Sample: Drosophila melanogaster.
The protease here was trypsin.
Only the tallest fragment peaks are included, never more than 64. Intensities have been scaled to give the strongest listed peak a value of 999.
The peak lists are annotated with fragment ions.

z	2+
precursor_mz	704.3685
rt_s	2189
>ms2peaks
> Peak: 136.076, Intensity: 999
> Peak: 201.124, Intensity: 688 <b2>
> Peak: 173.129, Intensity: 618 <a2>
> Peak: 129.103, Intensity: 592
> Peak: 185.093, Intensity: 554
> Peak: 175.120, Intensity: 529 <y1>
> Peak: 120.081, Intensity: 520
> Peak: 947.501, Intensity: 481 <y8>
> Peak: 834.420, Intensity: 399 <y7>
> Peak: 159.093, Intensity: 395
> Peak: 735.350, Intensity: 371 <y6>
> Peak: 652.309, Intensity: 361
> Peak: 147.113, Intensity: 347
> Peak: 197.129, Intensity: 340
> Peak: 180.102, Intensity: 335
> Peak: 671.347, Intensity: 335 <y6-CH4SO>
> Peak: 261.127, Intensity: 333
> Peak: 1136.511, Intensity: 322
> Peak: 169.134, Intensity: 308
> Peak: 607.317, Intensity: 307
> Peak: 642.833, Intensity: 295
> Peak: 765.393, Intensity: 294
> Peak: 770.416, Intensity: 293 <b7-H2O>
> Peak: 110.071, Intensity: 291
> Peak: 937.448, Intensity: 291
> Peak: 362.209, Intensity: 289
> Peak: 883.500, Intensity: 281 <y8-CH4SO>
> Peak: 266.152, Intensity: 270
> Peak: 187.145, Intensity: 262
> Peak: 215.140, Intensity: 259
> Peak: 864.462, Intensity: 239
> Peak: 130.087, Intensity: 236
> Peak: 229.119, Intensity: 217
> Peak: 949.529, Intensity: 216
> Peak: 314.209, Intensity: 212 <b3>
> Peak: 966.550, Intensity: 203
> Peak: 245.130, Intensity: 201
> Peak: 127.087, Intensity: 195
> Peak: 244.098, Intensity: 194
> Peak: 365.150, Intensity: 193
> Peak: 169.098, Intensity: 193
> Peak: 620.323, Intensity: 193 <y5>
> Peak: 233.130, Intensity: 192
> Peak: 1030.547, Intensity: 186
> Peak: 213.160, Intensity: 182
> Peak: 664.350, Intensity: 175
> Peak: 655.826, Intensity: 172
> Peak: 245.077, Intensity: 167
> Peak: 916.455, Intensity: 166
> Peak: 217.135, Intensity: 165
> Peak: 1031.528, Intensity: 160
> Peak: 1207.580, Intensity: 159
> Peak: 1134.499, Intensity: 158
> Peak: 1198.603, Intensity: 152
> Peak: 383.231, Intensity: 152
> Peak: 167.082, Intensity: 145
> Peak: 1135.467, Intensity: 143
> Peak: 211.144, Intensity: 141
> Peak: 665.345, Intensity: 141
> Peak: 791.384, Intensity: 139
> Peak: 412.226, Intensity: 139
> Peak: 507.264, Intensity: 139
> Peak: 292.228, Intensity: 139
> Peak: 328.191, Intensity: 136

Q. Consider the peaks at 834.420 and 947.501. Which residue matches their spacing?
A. The gap is 113.081, which matches leucine or isoleucine (L/I), residue mass 113.084.

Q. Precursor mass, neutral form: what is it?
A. It comes to 1406.722 Da, via (m/z − 1.00728) × 2.

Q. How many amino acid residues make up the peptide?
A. 12 residues in total.

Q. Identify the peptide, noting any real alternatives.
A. TVLM(ox)LVDQM(ox)IGR
Probability correct: 99%

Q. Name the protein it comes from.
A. Casein kinase I isoform alpha (CkIalpha, P54367), residues 115 to 126.